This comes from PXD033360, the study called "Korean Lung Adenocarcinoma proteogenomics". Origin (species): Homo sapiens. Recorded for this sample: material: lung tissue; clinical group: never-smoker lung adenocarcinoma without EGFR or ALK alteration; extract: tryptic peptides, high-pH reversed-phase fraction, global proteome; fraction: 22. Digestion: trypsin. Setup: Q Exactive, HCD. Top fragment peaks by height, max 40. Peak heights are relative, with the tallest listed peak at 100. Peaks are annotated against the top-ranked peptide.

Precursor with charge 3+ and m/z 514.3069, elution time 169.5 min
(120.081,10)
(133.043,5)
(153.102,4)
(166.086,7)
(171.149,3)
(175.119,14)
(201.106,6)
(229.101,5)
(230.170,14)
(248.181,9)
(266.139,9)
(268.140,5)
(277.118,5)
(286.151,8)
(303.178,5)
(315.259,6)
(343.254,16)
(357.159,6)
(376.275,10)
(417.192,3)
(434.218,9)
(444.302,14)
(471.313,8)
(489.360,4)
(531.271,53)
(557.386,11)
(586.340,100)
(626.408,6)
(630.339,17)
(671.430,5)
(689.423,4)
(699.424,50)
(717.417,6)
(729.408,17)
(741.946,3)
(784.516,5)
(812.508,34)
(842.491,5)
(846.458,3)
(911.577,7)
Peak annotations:
175.12 → y1
303.18 → y2
434.22 → y3
531.27 → y4
266.14 → y4++
630.34 → y5
729.41 → y6
842.49 → y7
343.25 → b1
471.31 → b2
586.34 → b3
699.42 → b4
812.51 → b5
911.58 → b6
286.15 → y2-NH3
417.19 → y3-NH3
315.26 → a1
671.43 → a4
784.52 → a5
201.11 → internal PM-CO
229.10 → internal PM
357.16 → internal PMQ
230.17 → whole tag
Hits:
1. [TMT6plex]-LQDLLVVPMQR, 99%
Modified residues: a TMT 6/10/11-plex tag on the N-terminus | Molecular formula: C66[13C]4H122N17[15N]O18S | Explained intensity: 79% | Protein match: Guanine nucleotide exchange factor VAV2 (VAV2, P52735) | Residues: 325-335 | Measured neutral mass: 1539.899 Da